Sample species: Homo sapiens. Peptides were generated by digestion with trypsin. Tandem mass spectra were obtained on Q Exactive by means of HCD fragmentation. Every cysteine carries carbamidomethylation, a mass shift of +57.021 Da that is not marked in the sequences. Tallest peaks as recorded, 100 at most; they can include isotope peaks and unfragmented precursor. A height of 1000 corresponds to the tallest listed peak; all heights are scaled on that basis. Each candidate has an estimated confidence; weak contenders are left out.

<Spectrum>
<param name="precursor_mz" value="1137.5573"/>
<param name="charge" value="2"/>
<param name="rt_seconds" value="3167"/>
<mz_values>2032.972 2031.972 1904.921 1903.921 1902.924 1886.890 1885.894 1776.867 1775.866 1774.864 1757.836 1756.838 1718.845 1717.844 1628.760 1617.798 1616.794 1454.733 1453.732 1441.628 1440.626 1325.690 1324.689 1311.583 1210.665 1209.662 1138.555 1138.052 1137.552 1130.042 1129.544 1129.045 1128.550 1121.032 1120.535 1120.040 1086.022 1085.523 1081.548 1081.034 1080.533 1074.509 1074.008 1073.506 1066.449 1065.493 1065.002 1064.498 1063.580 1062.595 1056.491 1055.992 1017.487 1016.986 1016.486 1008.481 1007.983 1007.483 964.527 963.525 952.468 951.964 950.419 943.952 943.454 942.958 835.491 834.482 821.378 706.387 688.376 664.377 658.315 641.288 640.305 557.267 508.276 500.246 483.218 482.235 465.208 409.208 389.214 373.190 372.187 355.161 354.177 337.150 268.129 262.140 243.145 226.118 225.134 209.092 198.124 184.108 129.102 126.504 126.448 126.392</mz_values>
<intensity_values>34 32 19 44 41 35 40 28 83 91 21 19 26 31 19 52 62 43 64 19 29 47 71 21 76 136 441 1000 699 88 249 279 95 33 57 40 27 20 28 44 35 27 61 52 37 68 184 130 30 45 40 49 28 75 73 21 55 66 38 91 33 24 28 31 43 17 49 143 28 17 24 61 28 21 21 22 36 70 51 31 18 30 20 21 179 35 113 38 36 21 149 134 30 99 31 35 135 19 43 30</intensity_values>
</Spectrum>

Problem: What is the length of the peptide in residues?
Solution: Peptide length = 19 residues.

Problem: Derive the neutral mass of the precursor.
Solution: Subtract 1.00728 from the m/z and multiply the result by 2: 2273.100 Da.

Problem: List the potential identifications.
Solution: NKEQGTYEDFVEGLRVFDK, probability 99%

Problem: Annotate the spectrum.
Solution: 129.102 y1-H2O, 225.134 b2-H2O, 226.118 b2-NH3, 243.145 b2, 262.140 y2, 354.177 b3-H2O, 355.161 b3-NH3, 372.187 b3, 373.190 b3 isotope, 409.208 y3, 482.235 b4-H2O, 483.218 b4-NH3, 500.246 b4, 508.276 y4, 557.267 b5, 640.305 b6-H2O, 641.288 b6-NH3, 658.315 b6, 664.377 y5, 821.378 b7, 834.482 y7, 835.491 y7 isotope, 942.958 y16-H2O 2+, 943.454 y16-NH3 2+, 943.952 y16-NH3 2+ isotope, 950.419 b8, 951.964 y16 2+, 952.468 y16 2+ isotope, 963.525 y8, 964.527 y8 isotope, 1007.483 y17-H2O 2+, 1007.983 y17-H2O 2+ isotope, 1008.481 y17-H2O 2+ 2nd isotope, 1016.486 y17 2+, 1016.986 y17 2+ isotope, 1017.487 y17 2+ 2nd isotope, 1055.992 b18-NH3 2+, 1056.491 b18-NH3 2+ isotope, 1062.595 y9, 1064.498 b18 2+, 1065.002 b18 2+ isotope, 1080.533 y18 2+, 1081.034 y18 2+ isotope, 1128.550 parent-H2O 2+, 1129.045 parent-NH3 2+, 1129.544 parent-NH3 2+ isotope, 1130.042 parent-NH3 2+ 2nd isotope, 1137.552 parent 2+, 1138.052 parent 2+ isotope, 1138.555 parent 2+ 2nd isotope, 1209.662 y10, 1210.665 y10 isotope, 1311.583 b11, 1324.689 y11, 1325.690 y11 isotope, 1440.626 b12, 1441.628 b12 isotope, 1453.732 y12, 1454.733 y12 isotope, 1616.794 y13, 1617.798 y13 isotope, 1717.844 y14, 1718.845 y14 isotope, 1756.838 y15-H2O, 1757.836 y15-H2O isotope, 1774.864 y15, 1775.866 y15 isotope, 1776.867 y15 2nd isotope, 1885.894 y16-NH3, 1886.890 y16-NH3 isotope, 1902.924 y16, 1903.921 y16 isotope, 1904.921 y16 2nd isotope, 2031.972 y17, 2032.972 y17 isotope

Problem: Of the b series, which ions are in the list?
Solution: b2, b3, b4, b5, b6, b7, b8, b11, b12 and b18.

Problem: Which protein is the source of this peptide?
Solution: Myosin light chain 4 (MYL4, P12829), residues 126 to 144.

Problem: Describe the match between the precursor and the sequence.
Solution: Using the theoretical m/z of 1137.5555, one obtains an error of +1.6 ppm.